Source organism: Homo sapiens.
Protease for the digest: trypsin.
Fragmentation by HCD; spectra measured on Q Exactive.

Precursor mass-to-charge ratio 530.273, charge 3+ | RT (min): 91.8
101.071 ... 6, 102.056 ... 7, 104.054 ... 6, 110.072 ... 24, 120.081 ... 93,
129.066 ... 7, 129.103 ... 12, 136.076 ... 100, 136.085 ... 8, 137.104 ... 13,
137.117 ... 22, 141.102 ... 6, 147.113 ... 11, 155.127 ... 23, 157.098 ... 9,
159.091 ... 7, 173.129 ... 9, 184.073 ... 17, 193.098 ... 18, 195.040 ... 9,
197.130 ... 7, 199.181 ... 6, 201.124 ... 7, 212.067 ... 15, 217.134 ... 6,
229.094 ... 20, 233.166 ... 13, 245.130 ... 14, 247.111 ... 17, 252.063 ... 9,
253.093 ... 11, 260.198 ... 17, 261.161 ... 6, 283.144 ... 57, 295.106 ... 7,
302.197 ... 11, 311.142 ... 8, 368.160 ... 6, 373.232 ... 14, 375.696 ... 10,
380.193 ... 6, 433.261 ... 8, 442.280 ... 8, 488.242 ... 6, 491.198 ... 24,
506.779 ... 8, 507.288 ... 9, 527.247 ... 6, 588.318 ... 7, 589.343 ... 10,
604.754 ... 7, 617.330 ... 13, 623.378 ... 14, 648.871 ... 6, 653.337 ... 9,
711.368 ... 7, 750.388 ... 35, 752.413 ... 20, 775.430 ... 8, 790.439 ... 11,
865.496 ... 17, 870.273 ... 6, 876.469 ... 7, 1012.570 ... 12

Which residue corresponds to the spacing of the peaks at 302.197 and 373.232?
A gap of 71.035 fits alanine (A), residue mass 71.037.

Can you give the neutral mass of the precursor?
1587.797 Da, i.e. (m/z − 1.00728) × 3.

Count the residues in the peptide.
It has 14 residues.

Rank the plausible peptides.
NNGAGYFLEHLAFK(+8)
Probability: 0.99

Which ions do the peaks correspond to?
101.071,int GA-CO
102.056,imm(E)
110.072,imm(H)
120.081,imm(F)
129.066,int GA
136.076,imm(Y)
137.117,y1-H2O
155.127,y1
212.067,b2-NH3
229.094,b2
233.166,int FL-CO
261.161,int FL
283.144,int YF-CO
302.197,y2
311.142,int YF
368.160,int GYF
373.232,y3
380.193,int LEH
433.261,y7 2+
506.779,y8 2+
588.318,y9 2+
623.378,y5
752.413,y6
865.496,y7
1012.570,y8

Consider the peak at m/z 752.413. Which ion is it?
You are looking at y6 at m/z 752.413, which corresponds to the last 6 residues (EHLAFK), charge 1+.

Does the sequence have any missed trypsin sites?
The peptide contains none.

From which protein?
Cytochrome b-c1 complex subunit 1, mitochondrial (UQCRC1, P31930), residues 86 to 99.